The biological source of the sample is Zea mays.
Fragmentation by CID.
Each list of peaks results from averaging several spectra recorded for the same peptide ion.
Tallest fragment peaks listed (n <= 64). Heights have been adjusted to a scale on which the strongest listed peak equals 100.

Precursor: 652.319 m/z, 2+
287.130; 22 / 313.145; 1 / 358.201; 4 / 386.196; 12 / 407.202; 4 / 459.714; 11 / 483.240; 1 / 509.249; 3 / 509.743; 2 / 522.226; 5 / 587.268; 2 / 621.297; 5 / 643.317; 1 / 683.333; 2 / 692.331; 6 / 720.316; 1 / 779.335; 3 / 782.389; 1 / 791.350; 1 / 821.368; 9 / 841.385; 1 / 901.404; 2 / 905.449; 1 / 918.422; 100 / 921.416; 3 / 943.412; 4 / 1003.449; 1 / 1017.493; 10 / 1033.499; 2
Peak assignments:
y3 +MTR 407.202
y4 +D 522.226
y5 +V 621.297
y6 +A 692.331
y7 +E 821.368
y8 +P 918.422
y8++ 459.714
y9 +V 1017.493
y9++ 509.249
b3 +TGQ 287.130
b4 +V 386.196
b5 +P 483.240
b7 +EA 683.333
b8 +V 782.389
y8-NH3 901.404
a4 358.201
p-H2O++ 643.317
y9++ M+1 509.743
Likeliest peptide: TGQVPEAVDMTR
Reliability: very high, 99%
Alternatives: n/a
Chemical formula: C53H90N16O20S
Calculated mass: 1302.6238 Da
Matched intensity: 91%
Backbone bonds with an ion: 7 of 11